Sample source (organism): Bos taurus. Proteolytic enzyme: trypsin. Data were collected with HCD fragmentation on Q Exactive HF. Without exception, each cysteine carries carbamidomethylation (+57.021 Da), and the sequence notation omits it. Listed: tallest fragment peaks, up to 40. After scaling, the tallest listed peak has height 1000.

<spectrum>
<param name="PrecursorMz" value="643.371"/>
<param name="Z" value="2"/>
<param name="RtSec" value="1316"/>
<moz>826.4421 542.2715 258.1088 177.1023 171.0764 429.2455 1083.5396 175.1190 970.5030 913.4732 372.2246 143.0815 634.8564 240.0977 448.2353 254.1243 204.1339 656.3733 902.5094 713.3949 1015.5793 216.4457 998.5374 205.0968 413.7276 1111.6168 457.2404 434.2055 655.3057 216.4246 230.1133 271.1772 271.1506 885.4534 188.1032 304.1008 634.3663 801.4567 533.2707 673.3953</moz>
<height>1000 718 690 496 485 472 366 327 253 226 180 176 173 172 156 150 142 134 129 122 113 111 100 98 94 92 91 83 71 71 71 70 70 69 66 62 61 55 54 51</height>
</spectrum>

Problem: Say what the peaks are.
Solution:
175.12	y1 +R
673.40	y6
801.46	y7 +Q
902.51	y8 +T
1015.58	y9 +L
271.15	b2 +NR
885.45	b8
998.54	b9 +I
1111.62	b10 +L
271.18	y2-NH3
656.37	y6-NH3
254.12	b2-NH3
634.37	precursor-H2O++
634.86	precursor-NH3++

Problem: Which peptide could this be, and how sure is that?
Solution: NRLTQSNAILR
Probability: 99%

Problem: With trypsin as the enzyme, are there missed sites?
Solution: The chain stayed uncut after R2, which makes 1.

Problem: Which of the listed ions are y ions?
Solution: y1, y6, y7, y8 and y9.

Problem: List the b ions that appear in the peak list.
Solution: b2, b8, b9 and b10.

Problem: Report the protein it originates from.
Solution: Glutathione S-transferase (GSTM3, Q2KIV8), residues 72 to 82.